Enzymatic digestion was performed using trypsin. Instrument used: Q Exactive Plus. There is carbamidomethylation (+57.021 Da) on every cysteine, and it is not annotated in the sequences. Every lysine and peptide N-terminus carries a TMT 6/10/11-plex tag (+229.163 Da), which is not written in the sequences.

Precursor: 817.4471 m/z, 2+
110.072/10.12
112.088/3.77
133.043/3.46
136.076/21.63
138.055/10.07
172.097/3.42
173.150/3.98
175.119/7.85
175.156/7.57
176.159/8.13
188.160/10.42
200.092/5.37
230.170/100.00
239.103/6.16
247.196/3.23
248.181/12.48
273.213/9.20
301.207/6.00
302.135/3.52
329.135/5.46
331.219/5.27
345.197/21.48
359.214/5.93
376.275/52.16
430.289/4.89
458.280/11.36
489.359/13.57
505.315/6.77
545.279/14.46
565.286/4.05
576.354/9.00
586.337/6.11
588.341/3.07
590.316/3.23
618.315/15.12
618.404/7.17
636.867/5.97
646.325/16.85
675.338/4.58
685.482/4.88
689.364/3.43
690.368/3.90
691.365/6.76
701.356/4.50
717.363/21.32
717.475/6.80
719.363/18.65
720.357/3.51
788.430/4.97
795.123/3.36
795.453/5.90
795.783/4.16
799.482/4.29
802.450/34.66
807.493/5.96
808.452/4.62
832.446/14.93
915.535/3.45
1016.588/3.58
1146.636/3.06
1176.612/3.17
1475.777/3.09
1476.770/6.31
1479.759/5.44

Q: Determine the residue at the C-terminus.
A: K, lysine.

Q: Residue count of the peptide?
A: 10 residues long.

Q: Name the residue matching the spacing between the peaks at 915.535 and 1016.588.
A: Difference 101.053, in line with threonine (T) (residue mass 101.048).

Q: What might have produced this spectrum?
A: DLCTLPEAEK
Confidence in the match: 0.99

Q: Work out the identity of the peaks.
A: 133.04 (imm(C(cam))); 230.17 (cleaved tag); 345.20 (b1+); 376.28 (y1+); 430.29 (a2+); 458.28 (b2+); 505.32 (y2+); 576.35 (y3+); 590.32 (a3+); 618.32 (b3+); 691.37 (a4+); 701.36 (b4-H2O+); 719.36 (b4+); 802.45 (y5+); 832.45 (b5+); 915.54 (y6+); 1016.59 (y7+); 1176.61 (y8+)

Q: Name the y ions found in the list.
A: y1, y2, y3, y5, y6, y7 and y8.

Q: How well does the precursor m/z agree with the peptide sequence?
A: Expected m/z 817.4472; deviation -0.1 ppm.